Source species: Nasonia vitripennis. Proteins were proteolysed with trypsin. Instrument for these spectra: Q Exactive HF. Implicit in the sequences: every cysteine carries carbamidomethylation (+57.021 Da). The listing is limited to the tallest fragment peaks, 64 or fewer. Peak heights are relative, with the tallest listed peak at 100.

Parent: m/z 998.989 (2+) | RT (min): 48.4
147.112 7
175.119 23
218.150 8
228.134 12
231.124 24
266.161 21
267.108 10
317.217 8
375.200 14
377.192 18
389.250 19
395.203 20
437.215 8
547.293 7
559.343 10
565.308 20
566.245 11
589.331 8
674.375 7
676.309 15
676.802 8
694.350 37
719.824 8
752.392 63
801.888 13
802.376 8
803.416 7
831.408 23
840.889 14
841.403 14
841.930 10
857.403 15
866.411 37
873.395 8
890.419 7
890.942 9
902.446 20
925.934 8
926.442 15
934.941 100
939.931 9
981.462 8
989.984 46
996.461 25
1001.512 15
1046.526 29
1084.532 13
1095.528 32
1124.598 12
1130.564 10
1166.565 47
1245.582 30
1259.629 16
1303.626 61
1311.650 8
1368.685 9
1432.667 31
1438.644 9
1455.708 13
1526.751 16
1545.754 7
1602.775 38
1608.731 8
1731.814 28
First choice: KHEGLEHAVEDYAETIR (0.99)
Calculated monoisotopic mass: 1995.9650 Da
Share of listed intensity explained: 71%
Cleavages seen: 14 of 16
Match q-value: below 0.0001
Neutral mass: 1995.963 Da
Ions assigned: 175.119 [y1] | 389.250 [y3] | 589.331 [y5] | 752.392 [y6] | 996.461 [y8] | 1095.528 [y9] | 1166.565 [y10] | 1303.626 [y11] | 1432.667 [y12] | 1545.754 [y13] | 1602.775 [y14] | 801.888 [y14++] | 1731.814 [y15] | 866.411 [y15++] | 934.941 [y16++] | 266.161 [b2] | 395.203 [b3] | 565.308 [b5] | 694.350 [b6] | 831.408 [b7] | 902.446 [b8] | 1001.512 [b9] | 1130.564 [b10] | 1245.582 [b11] | 1608.731 [b14] | 857.403 [y15-H2O++] | 925.934 [y16-H2O++] | 377.192 [b3-H2O] | 547.293 [b5-H2O] | 803.416 [a7] | 989.984 [prec-H2O++] | 267.108 [int(HE)] | 437.215 [int(HEGL)] | 926.442 [y16-H2O++ iso1]